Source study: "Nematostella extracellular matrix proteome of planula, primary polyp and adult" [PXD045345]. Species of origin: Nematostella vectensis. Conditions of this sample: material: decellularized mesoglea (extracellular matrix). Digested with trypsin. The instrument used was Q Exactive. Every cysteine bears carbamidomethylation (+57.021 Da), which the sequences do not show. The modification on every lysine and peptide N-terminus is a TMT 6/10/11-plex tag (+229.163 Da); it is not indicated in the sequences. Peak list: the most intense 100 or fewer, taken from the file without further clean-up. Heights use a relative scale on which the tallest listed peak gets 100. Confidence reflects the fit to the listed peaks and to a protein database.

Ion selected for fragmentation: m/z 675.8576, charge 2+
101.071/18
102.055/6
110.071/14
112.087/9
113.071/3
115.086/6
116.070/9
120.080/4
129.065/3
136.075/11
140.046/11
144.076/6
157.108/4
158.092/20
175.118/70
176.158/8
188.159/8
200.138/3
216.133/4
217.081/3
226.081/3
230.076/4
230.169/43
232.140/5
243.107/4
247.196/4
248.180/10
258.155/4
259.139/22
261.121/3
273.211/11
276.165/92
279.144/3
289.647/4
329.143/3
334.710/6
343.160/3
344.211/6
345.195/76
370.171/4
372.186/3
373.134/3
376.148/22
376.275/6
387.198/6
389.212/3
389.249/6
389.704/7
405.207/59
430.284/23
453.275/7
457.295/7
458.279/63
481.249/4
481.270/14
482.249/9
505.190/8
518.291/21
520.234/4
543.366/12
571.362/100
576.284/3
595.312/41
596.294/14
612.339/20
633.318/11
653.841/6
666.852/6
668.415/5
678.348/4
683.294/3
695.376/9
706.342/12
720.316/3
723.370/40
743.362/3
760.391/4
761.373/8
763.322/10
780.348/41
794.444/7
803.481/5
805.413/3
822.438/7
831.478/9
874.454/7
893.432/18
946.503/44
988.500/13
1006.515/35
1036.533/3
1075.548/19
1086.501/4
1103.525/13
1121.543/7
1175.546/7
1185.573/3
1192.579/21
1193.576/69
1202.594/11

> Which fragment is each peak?
y1 175.118
y2 276.165
y3 405.207
y4 520.234
y5 683.294
y6 780.348
y7 893.432
y8 1006.515
b1 345.195
b2 458.279
b3 571.362
b4 668.415
b5 831.478
b6 946.503
b7 1075.548
y1-H2O 157.108
y1-NH3 158.092
y2-H2O 258.155
y2-NH3 259.139
y3-H2O 387.198
y6-NH3 763.322
y8-H2O 988.500
a2 430.284
a3 543.366
a5 803.481
precursor-H2O²⁺ 666.852
internal PY 261.121
internal PYD 376.148
internal PYDE 505.190
imm E 102.055
imm R-NH3 112.087
imm Y 136.075
intact tag 230.169

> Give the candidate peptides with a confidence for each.
DILPYDETR (99%)